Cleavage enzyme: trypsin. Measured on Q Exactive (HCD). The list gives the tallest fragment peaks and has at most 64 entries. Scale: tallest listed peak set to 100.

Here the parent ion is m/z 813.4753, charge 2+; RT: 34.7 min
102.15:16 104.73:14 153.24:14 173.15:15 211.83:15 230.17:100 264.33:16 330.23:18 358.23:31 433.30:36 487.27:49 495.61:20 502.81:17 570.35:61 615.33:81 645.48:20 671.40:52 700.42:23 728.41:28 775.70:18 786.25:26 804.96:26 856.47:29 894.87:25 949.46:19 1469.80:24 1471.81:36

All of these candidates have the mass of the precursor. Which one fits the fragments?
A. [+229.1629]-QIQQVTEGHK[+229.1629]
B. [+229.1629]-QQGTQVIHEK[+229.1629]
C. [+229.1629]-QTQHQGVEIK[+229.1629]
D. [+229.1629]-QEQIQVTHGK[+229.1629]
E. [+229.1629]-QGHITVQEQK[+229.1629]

D - [+229.1629]-QEQIQVTHGK[+229.1629].

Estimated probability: 99%
Fragment annotation: 433.30 (y2), 570.35 (y3), 671.40 (y4), 358.23 (b1), 487.27 (b2), 615.33 (b3), 728.41 (b4), 856.47 (b5), 330.23 (a1), 700.42 (a4), 804.96 (precursor-NH3²⁺), 230.17 (cleaved tag)